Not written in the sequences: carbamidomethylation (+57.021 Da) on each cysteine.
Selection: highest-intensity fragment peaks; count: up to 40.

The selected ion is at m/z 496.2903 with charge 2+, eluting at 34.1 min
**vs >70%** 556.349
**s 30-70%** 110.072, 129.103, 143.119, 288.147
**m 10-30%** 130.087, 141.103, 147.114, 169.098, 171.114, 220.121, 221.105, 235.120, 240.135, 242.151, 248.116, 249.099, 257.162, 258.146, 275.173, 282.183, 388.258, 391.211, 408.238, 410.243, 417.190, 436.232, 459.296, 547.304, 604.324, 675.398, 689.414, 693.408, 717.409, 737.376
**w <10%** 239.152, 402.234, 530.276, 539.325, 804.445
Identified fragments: 147.114 is y1 +K, 275.173 is y2 +Q, 388.258 is y3 +L, 459.296 is y4 +A, 556.349 is y5 +P, 693.408 is y6 +H, 171.114 is b2 +GL, 436.232 is b4 +QH, 604.324 is b6 +PA, 717.409 is b7 +L, 129.103 is y1-H2O, 130.087 is y1-NH3, 257.162 is y2-H2O, 258.146 is y2-NH3, 539.325 is y5-NH3, 804.445 is y7-NH3, 143.119 is a2, 408.238 is a4, 689.414 is a7, 141.103 is PA-CO internal, 169.098 is PA internal, 235.120 is HP internal, 242.151 is LQ internal, 282.183 is PAL internal, 410.243 is PALQ internal, 110.072 is immonium H
Peptide matches:
#1 GLQHPALQK 99%
Precursor error: +5.0 ppm
Cleavages seen: 7 of 8
Organism: Homo sapiens
Neutral mass: 990.566 Da

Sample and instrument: Organism of origin: Homo sapiens. For these spectra the fragmentation method was HCD.